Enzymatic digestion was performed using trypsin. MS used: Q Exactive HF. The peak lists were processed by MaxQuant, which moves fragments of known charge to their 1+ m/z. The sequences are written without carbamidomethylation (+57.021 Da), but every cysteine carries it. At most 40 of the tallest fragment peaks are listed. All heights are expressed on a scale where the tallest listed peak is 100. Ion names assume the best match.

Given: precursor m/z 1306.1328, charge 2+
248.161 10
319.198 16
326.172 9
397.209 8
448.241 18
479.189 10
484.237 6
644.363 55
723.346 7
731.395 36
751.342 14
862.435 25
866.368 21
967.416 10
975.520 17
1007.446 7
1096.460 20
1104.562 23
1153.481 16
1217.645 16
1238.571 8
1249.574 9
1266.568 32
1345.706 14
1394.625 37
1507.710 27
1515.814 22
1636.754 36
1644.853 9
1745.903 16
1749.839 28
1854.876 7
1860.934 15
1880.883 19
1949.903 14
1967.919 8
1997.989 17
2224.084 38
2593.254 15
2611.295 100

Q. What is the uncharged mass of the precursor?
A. Neutral mass = 2 × (m/z − 1.00728) = 2610.251 Da.

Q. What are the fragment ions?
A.
m/z 248.161: y2
m/z 319.198: y3
m/z 448.241: y4
m/z 644.363: y6
m/z 731.395: y7
m/z 862.435: y8
m/z 975.520: y9
m/z 1104.562: y10
m/z 1217.645: y11
m/z 1345.706: y12
m/z 1515.814: y14
m/z 1644.853: y15
m/z 1745.903: y16
m/z 1860.934: y17
m/z 1997.989: y18
m/z 2224.084: y20
m/z 751.342: b6
m/z 866.368: b7
m/z 967.416: b8
m/z 1096.460: b9
m/z 1153.481: b10
m/z 1266.568: b11
m/z 1394.625: b12
m/z 1507.710: b13
m/z 1636.754: b14
m/z 1749.839: b15
m/z 1880.883: b16
m/z 1967.919: b17
m/z 1949.903: b17-H2O
m/z 723.346: a6
m/z 1238.571: a11
m/z 326.172: int. PVE
m/z 397.209: int. PVEA
m/z 479.189: int. PEHD

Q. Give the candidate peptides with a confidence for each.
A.
  (pyro)-QYLPEHDTEGLQIEIMSPVEATK: 99%